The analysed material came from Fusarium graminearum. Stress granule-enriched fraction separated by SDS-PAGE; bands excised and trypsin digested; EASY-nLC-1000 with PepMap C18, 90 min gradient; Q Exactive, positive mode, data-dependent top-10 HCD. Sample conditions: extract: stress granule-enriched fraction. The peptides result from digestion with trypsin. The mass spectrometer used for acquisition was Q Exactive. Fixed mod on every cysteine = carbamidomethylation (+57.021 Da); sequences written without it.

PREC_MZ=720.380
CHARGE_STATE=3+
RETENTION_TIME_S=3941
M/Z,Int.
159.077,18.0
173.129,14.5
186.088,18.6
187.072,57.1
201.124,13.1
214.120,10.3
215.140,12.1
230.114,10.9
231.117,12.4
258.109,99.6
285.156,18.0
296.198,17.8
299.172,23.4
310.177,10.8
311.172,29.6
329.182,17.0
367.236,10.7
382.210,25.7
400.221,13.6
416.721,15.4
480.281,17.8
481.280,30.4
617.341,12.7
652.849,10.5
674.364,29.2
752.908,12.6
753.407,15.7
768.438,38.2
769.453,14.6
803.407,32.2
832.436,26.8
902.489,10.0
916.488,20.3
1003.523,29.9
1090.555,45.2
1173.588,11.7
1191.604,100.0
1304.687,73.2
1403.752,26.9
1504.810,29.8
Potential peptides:
* ADAVNALTVITSSIEGHGLYK 99%
Modified residues: none
Formula: C95H155N25O32
Calculated mass: 2158.1270 Da
Share of listed intensity explained: 76%
Backbone bonds with an ion: 14 of 20
Protein's organism: Gibberella zeae
Residues whose order the peaks leave open: A1-D2, V4-L7, G18-L19, Y20-K21
Fragment assignments: {"159.077": "a2", "173.129": "internal TV-CO", "186.088": "internal NA", "187.072": "b2", "201.124": "internal TV", "214.120": "internal VN", "215.140": "internal LT", "230.114": "a3", "258.109": "b3", "285.156": "internal AVN", "299.172": "internal NAL", "310.177": "y2", "400.221": "internal NALT", "480.281": "y4", "617.341": "y5", "652.849": "y12++", "674.364": "y6", "752.908": "y14++", "753.407": "y14++ M+1", "803.407": "y7", "916.488": "y8", "1003.523": "y9", "1090.555": "y10", "1173.588": "y11-H2O", "1191.604": "y11", "1304.687": "y12", "1403.752": "y13", "1504.810": "y14"}